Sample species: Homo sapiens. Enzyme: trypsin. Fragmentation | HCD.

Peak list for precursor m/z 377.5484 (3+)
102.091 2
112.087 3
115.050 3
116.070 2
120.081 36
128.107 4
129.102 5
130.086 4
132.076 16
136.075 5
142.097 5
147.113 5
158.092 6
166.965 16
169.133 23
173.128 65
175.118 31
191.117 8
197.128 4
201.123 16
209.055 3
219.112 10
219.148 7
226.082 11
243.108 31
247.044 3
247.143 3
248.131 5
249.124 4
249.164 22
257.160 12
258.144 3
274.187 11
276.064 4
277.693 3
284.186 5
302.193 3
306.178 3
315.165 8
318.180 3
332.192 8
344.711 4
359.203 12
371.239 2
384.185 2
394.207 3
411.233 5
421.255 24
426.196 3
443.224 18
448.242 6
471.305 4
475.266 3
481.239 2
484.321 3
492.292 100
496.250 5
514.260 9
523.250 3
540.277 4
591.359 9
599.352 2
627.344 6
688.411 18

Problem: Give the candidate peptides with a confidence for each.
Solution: SINQPVAFVR (confidence 99%)

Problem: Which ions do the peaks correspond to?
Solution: 175.118 [y1], 274.187 [y2], 421.255 [y3], 492.292 [y4], 591.359 [y5], 688.411 [y6], 344.711 [y6 2+], 201.123 [b2], 315.165 [b3], 443.224 [b4], 540.277 [b5], 158.092 [y1-NH3], 257.160 [y2-NH3], 475.266 [y4-NH3], 426.196 [b4-NH3], 523.250 [b5-NH3], 173.128 [a2], 169.133 [int PV-CO], 191.117 [int AF-CO], 197.128 [int PV], 219.112 [int AF], 219.148 [int FV-CO], 243.108 [int NQ], 247.143 [int FV], 318.180 [int VAF], 112.087 [immonium R-NH3], 120.081 [immonium F]

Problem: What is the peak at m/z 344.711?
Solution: m/z 344.711 is y6 2+: the last 6 residues (PVAFVR), charge 2+.

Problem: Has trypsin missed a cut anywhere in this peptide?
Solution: None.

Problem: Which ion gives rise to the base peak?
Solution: m/z 492.292 is y4: the last 4 residues (AFVR), charge 1+.